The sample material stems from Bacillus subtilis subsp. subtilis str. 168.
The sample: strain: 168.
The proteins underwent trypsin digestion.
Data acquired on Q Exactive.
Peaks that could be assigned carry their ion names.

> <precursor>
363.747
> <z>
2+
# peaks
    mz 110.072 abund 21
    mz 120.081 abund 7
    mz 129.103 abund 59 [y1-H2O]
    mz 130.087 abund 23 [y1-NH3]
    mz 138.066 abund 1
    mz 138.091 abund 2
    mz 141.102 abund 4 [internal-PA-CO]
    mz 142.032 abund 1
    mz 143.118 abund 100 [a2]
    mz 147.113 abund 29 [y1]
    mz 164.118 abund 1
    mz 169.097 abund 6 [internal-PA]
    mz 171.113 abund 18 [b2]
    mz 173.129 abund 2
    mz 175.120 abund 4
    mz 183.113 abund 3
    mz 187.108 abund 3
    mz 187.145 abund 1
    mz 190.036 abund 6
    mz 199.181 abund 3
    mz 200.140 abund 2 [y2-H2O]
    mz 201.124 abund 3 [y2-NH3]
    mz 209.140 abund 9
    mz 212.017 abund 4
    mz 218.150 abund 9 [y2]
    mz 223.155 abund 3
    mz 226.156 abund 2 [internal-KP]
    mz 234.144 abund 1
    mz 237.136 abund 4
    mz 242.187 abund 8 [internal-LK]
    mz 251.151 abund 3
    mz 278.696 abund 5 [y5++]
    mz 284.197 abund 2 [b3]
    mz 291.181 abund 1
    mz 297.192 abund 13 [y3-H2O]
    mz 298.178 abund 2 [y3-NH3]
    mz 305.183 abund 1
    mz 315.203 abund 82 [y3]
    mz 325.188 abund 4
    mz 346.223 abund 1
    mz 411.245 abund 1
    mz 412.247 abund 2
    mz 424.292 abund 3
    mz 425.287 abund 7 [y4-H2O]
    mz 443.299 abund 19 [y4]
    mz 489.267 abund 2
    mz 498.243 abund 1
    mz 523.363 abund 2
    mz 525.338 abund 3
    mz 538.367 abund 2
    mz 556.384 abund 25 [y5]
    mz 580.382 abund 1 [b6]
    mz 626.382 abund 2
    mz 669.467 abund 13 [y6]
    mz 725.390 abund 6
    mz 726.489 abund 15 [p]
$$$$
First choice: GLLKPAK
Est. probability: 0.99
Formula: C34H63N9O8; Calculated mass: 725.4800 Da; Matched intensity: 80%; Protein: tRNA pseudouridine synthase B (truB, P32732); Protein positions: 295-301; Measured neutral mass: 725.479 Da; Order not shown by the fragments: none